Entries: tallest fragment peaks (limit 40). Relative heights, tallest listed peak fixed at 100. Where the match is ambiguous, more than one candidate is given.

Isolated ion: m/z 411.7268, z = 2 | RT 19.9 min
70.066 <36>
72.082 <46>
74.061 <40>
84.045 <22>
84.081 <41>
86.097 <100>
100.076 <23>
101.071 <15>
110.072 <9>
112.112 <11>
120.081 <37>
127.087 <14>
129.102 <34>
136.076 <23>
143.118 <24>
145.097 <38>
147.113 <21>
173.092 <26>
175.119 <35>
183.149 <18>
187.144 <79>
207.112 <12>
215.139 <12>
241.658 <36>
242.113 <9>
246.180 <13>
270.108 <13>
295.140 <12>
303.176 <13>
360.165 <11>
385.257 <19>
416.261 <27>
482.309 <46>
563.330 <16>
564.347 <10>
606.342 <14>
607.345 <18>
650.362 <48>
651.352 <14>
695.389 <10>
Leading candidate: ATSFLQR
How sure: confident
Modified residues: none
Calculated mass: 821.4396 Da
Matched intensity: 41%
Bond coverage: 5 of 6
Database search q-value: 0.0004
Source protein: DUF192 domain-containing protein (MXAN_2045, Q1DAP9)
Protein's organism: Myxococcus xanthus
Measured neutral mass: 821.439 Da
Order not fixed by the main ion series: A1-T2
Marked peaks: imm(T) (74.061) | imm(Q-NH3) (84.045) | imm(L/I) (86.097) | imm(Q) (101.071) | imm(F) (120.081) | a2 (145.097) | b2 (173.092) | y1 (175.119) | b3-H2O (242.113) | y2 (303.176) | y3 (416.261) | y4 (563.330) | y5 (650.362)

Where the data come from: This sample is of Myxococcus xanthus DK 1622 origin. Digest: trypsin. Source instrument: Q Exactive.